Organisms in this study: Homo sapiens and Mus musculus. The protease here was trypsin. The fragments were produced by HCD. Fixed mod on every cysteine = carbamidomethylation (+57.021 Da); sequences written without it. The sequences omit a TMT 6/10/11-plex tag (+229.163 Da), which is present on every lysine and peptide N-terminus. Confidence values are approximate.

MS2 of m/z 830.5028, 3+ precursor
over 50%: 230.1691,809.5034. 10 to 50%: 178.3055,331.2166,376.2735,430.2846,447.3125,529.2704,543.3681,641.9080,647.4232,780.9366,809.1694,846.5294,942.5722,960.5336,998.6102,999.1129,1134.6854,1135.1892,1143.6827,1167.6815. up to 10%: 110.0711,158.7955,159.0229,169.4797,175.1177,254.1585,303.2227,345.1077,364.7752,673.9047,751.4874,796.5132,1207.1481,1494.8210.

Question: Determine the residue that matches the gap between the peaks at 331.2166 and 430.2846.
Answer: Gap: 99.0680 | Match: valine (V) | Residue mass: 99.0684

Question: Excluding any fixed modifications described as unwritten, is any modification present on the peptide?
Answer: Yes, as follows: oxidation on M4.

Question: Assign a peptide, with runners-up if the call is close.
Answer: TVLM(ox)VAEKPSLAQSIAK (99%)

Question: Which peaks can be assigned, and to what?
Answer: 230.1691: whole tag, 303.2227: a1, 331.2166: b1, 376.2735: y1, 430.2846: b2, 447.3125: y2, 543.3681: b3, 647.4232: y4, 673.9047: b8++, 796.5132: b6-CH4SO, 809.1694: parent-CH4SO+++, 846.5294: y6, 942.5722: y7-NH3, 1143.6827: y9

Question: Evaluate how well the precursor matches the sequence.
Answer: The deviation from the calculated m/z of 830.5042 is -1.7 ppm.

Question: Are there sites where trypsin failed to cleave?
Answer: Count: 0.

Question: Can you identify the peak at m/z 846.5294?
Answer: mz=846.5294; ion=y6; description=the last 6 residues (AQSIAK), charge 1+

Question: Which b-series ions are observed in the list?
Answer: b1, b2, b3 and b8.